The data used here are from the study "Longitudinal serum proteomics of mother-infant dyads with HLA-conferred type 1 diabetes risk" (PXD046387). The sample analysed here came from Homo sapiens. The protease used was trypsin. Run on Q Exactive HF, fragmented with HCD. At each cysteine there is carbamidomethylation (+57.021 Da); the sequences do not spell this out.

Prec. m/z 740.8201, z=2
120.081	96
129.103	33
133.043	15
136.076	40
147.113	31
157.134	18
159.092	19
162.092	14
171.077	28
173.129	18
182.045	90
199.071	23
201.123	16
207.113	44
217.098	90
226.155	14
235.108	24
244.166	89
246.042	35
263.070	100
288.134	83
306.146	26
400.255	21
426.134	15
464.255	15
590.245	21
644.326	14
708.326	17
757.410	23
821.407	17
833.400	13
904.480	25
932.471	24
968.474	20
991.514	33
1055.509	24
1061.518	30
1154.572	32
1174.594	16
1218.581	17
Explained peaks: 147.113 y1 +K | 464.255 y4 +M(ox)GL | 708.326 y6 +ED | 821.407 y7 +L | 968.474 y8 +F | 1055.509 y9 +S | 1218.581 y10 +Y | 263.070 b2 +DM(ox) | 426.134 b3 +Y | 129.103 y1-18 | 400.255 y4-64 | 644.326 y6-64 | 757.410 y7-64 | 904.480 y8-64 | 991.514 y9-64 | 1154.572 y10-64 | 199.071 b2-64 | 120.081 imm F | 136.076 imm Y
Proposed peptide: DM(ox)YSFLEDM(ox)GLK, high, 99%
Modified residues: oxidation on M2 and oxidation on M9
Molecular formula: C64H97N13O23S2
Calculated mass: 1479.6262 Da
Mass error: -0.4 ppm
Bond coverage: 7 of 11
Protein's organism: Homo sapiens